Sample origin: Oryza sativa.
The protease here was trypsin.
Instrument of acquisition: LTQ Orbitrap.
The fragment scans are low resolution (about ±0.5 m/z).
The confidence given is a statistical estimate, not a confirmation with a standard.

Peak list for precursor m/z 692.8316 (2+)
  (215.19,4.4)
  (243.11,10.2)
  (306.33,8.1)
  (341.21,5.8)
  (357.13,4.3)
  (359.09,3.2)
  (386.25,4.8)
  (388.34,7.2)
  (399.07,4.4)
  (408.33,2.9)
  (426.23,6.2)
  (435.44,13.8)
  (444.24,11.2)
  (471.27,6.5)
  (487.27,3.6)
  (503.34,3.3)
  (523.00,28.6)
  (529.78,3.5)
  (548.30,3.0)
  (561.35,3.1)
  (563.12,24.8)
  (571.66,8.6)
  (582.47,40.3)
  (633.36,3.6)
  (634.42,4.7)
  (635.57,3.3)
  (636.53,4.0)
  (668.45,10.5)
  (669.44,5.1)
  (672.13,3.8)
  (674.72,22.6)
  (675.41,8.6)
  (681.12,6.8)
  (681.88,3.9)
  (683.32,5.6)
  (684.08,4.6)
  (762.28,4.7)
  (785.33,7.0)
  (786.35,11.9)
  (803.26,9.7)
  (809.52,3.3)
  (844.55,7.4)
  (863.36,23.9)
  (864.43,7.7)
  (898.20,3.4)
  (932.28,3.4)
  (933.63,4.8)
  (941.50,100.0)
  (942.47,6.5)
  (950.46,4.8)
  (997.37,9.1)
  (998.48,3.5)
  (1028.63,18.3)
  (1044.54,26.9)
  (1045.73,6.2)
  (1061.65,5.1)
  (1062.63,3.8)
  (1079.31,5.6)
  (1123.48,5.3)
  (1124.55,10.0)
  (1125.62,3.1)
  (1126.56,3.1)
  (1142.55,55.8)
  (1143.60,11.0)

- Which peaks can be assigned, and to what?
  - 306.33: y2 +MR
- 435.44: y3 +E
- 582.47: y4 +F
- 844.55: y6 +YV
- 941.50: y7 +P
- 1028.63: y8 +S
- 1142.55: y9 +N
- 636.53: y10++ +E
- 243.11: b2 +IE
- 357.13: b3 +N
- 444.24: b4 +S
- 803.26: b7 +PYV
- 950.46: b8 +F
- 1124.55: y9-H2O
- 563.12: y9-H2O++
- 426.23: b4-H2O
- 785.33: b7-H2O
- 786.35: b7-NH3
- 933.63: b8-NH3
- 1061.65: b9-H2O
- 215.19: a2
- 942.47: y7 isotope
- 1143.60: y9 isotope

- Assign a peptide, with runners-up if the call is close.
  IENSPYVFEMR
Probability: 99%